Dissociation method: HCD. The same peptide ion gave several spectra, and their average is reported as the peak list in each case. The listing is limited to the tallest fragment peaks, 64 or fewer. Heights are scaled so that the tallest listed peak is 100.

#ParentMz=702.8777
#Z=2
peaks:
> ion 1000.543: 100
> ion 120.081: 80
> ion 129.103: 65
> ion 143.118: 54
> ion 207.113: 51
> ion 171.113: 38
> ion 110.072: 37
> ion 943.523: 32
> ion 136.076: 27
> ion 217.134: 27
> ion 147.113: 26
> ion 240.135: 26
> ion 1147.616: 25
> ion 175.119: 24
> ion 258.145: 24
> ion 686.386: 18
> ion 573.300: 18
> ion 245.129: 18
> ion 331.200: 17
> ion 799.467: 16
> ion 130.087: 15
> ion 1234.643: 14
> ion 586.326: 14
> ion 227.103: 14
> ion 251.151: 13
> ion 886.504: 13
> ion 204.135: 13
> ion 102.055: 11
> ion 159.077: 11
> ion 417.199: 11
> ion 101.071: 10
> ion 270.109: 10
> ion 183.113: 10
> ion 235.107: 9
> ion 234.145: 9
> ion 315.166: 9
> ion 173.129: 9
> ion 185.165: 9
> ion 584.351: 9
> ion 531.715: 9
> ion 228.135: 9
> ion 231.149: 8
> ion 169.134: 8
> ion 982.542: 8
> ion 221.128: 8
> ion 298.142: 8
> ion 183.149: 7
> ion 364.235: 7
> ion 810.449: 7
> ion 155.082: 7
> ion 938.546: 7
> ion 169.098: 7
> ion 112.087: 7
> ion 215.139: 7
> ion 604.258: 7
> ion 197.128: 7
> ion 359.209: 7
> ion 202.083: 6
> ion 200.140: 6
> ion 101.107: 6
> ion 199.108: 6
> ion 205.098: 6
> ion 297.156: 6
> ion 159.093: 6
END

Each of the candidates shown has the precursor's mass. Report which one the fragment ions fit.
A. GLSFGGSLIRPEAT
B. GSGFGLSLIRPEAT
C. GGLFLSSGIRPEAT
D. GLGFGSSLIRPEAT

GLSFGGSLIRPEAT, labeled A.

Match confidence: very high
Assigned peaks: y10 1000.543; Imm-F 120.081; a2 143.118; int(SF-CO) 207.113; b2 171.113; y9 943.523; b3-H2O 240.135; y11 1147.616; b3 258.145; y6 686.386; y5 573.300; y7 799.467; y12 1234.643; int(PE) 227.103; y8 886.504; y1-H2O 102.055; y4 417.199; int(SF) 235.107; int(GGSL) 315.166; y10-H2O 982.542; int(PEA) 298.142; Imm-R-NH3 112.087; int(GGS) 202.083; int(PE-CO) 199.108; int(FG) 205.098